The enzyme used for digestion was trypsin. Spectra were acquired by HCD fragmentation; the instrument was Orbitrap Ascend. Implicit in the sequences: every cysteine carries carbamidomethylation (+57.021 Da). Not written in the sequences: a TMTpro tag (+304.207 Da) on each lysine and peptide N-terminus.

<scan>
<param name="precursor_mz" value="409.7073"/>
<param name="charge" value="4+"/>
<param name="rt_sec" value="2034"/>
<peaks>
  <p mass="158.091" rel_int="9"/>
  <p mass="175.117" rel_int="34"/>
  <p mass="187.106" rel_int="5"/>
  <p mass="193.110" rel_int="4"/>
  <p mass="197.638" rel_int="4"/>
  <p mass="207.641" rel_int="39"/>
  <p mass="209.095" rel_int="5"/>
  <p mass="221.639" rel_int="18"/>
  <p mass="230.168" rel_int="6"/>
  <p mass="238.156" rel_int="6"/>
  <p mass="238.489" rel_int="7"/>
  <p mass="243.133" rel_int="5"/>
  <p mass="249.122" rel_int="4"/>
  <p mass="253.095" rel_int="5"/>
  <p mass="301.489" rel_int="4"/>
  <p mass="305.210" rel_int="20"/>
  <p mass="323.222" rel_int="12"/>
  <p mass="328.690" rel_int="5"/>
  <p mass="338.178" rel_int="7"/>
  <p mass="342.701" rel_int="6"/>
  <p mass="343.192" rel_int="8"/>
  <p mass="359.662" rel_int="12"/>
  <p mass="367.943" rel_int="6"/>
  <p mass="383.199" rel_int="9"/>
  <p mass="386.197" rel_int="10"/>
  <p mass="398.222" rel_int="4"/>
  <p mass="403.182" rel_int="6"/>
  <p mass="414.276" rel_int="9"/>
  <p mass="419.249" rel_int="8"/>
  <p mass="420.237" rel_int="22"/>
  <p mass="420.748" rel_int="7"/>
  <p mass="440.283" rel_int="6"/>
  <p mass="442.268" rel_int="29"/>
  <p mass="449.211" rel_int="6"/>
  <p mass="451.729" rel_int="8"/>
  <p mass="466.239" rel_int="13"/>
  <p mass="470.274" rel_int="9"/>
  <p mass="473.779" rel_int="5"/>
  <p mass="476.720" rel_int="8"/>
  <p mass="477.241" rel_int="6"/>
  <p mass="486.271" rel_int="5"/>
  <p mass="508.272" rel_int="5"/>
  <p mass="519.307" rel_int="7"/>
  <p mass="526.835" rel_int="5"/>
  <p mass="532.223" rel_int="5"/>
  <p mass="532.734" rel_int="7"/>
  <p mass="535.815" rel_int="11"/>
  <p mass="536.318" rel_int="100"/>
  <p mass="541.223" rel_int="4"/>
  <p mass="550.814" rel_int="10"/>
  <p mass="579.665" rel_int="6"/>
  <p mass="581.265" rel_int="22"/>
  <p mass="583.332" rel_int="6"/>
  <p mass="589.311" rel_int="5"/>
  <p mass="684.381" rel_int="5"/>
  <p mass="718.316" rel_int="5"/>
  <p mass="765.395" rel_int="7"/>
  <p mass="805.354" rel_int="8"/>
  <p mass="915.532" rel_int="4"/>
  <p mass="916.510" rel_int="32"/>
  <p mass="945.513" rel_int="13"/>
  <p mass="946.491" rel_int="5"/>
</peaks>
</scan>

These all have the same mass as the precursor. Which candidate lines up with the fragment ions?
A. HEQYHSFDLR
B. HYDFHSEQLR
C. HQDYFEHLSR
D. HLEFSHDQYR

D, sequence HLEFSHDQYR.

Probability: 0.99
Fragment assignments: {"158.091": "y1-NH3", "175.117": "y1", "221.639": "b1^2", "305.210": "tag ion", "338.178": "y2", "342.701": "b3^2", "359.662": "y5^2", "403.182": "y6^2", "414.276": "a1", "442.268": "b1", "449.211": "y3-NH3", "466.239": "y3", "476.720": "y7^2", "532.223": "y8-H2O^2", "532.734": "y8-NH3^2", "581.265": "y4", "718.316": "y5", "805.354": "y6"}